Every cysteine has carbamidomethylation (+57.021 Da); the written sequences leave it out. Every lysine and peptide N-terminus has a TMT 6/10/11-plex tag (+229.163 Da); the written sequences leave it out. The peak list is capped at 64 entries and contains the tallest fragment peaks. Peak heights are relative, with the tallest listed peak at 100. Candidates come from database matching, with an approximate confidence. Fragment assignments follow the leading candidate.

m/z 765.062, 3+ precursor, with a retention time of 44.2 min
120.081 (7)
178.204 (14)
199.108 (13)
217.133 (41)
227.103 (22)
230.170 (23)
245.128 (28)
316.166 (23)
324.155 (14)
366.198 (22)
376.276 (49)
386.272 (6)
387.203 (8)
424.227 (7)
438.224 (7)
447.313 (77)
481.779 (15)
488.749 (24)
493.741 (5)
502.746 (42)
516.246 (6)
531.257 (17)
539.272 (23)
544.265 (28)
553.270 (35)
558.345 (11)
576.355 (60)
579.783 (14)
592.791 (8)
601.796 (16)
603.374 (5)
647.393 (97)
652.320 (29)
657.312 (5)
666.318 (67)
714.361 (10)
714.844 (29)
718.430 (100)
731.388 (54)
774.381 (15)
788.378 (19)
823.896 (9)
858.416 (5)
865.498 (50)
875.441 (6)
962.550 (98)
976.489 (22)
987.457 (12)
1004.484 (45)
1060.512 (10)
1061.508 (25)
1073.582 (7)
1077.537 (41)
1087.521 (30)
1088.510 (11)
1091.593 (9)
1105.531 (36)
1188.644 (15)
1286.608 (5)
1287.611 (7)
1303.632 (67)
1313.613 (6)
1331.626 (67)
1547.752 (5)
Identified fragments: {"y5": 718.430, "y7": 962.550, "y4": 647.393, "y2": 447.313, "b10^2+": 666.318, "b10": 1331.626, "a10": 1303.632, "y3": 576.355, "b4": 731.388, "y6": 865.498, "y1": 376.276, "b7": 1004.484, "b7^2+": 502.746, "int(PF-CO)": 217.133, "a8": 1077.537, "b8": 1105.531, "b8^2+": 553.270, "b8-H2O": 1087.521, "b11^2+": 714.844, "int(PF)": 245.128, "b8-H2O^2+": 544.265, "int(PFA)": 316.166, "whole tag": 230.170, "int(PE)": 227.103, "b4^2+": 366.198, "a7": 976.489, "b12^2+": 788.378, "b9^2+": 601.796, "y9": 1188.644, "y7^2+": 481.779, "int(PEP)": 324.155, "int(TP)": 199.108, "b7-NH3": 987.457, "b8-NH3": 1088.510, "y3-H2O": 558.345, "b4-NH3": 714.361, "y8": 1091.593, "b13^2+": 823.896, "int(PFAA)": 387.203, "b9-H2O^2+": 592.791, "y8-H2O": 1073.582, "immonium F": 120.081, "b6^2+": 438.224, "b6": 875.441, "b1": 386.272, "b10-H2O": 1313.613, "int(PFAAE)": 516.246, "b10-H2O^2+": 657.312, "b6-NH3": 858.416, "b7-H2O^2+": 493.741}
Ranked matches:
#1 RETDGSETPEPFAAEAK (very strong, 99%)
Modifications: only the fixed ones | Formula: C93[13C]8H159N23[15N]2O35 | Bonds covered: 13 of 16 | Species: Mus musculus | Observed mass: 2292.164 Da

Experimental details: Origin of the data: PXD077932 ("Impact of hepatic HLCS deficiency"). The sample was prepared from Mus musculus. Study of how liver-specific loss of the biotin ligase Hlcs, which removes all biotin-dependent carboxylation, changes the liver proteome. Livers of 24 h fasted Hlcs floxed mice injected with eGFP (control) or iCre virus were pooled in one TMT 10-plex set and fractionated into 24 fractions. Experimental condition: run type: fraction series; material: liver; genotype: Hlcs floxed; time: 24 h fasted; tmt mix: eGFP-injected control and iCre-injected Hlcs liver knockout; fraction: 11. The sample was digested using trypsin. Fragmentation: HCD; instrument: Orbitrap Fusion Lumos.